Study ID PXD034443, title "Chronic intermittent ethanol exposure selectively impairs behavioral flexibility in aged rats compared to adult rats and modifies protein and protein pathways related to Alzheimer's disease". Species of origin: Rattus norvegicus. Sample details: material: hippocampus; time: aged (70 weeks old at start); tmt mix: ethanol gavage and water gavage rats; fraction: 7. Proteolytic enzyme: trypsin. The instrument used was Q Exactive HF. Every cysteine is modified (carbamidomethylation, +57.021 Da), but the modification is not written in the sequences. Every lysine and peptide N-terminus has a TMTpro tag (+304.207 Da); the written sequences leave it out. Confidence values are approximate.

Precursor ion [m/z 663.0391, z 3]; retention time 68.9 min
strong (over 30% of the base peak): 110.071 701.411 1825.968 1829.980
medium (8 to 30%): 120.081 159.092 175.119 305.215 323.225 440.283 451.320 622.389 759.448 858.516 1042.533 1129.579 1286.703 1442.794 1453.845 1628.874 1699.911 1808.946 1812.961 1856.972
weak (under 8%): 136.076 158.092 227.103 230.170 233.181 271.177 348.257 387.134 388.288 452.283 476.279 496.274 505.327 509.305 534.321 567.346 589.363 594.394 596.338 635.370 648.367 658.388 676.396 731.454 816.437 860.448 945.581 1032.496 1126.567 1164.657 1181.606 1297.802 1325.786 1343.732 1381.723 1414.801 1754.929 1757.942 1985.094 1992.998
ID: GNLSLRPEDGVWALR (almost certain)
Modified residues: only the fixed ones | Theoretical neutral mass: 1986.0971 Da | Bonds covered: 11 of 14 | Source protein: Tripartite motif-containing protein 26 (Trim26, P62603) | Residues: 453-467 | Organism: Rattus norvegicus | Precursor neutral mass: 1986.095 Da | Residues whose order the peaks leave open: G1-N2, L5-R6, P7-E8
Assigned peaks: 175.119 = y1; 701.411 = y6; 816.437 = y7; 1042.533 = y9; 476.279 = b2; 589.363 = b3; 676.396 = b4; 945.581 = b6; 1286.703 = b9; 1343.732 = b10; 1442.794 = b11; 1628.874 = b12; 1699.911 = b13; 158.092 = y1-NH3; 271.177 = y2-NH3; 1181.606 = y10-NH3; 1381.723 = y12-NH3; 658.388 = b4-H2O; 1414.801 = a11; 159.092 = immonium W; 305.215 = whole tag